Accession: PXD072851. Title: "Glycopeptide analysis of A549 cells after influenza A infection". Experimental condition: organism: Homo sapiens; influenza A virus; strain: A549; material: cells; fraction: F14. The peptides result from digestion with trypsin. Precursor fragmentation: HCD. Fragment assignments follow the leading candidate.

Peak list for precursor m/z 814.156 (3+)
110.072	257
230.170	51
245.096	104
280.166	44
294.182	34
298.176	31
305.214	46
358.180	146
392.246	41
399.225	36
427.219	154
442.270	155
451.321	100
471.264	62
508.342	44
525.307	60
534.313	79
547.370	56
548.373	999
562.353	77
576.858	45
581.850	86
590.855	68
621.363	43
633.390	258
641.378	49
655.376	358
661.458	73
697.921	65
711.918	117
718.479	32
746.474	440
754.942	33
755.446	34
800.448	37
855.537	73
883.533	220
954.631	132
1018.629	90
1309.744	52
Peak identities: 451.321 = y1, 548.373 = y2, 661.458 = y3, 1018.629 = y6, 392.246 = b1, 562.353 = b3, 633.390 = b4, 746.474 = b5, 883.533 = b6, 442.270 = b6++, 534.313 = b8++, 590.855 = b9++, 1309.744 = b10, 655.376 = b10++, 711.918 = b11++, 954.631 = y6-CH4SO, 525.307 = b8-H2O++, 581.850 = b9-H2O++, 718.479 = a5, 855.537 = a6, 245.096 = internal PM(ox), 280.166 = internal PSL-H2O, 298.176 = internal PSL, 358.180 = internal IPM(ox), 427.219 = internal PSLE, 471.264 = internal IPM(ox)L, 110.072 = imm H, 305.214 = cleaved tag
Proposed peptide: (tmtpro)-SVAAIHPSLEIPM(ox)LIPK(tmtpro)
Est. probability: 99%
Other candidates: n/a
Modifications: a TMTpro tag on the N-terminus, oxidation on M13 and a TMTpro tag on K17
Calculated mass: 2439.4420 Da
Intensity explained: 89%
Backbone bonds with an ion: 12 of 16
Protein: Phosphoribosyl pyrophosphate synthase-associated protein 2 (PRPSAP2, O60256)
Residues: 233-249
Residues the ladder does not order: V2-A3, P7-S8, P12-L14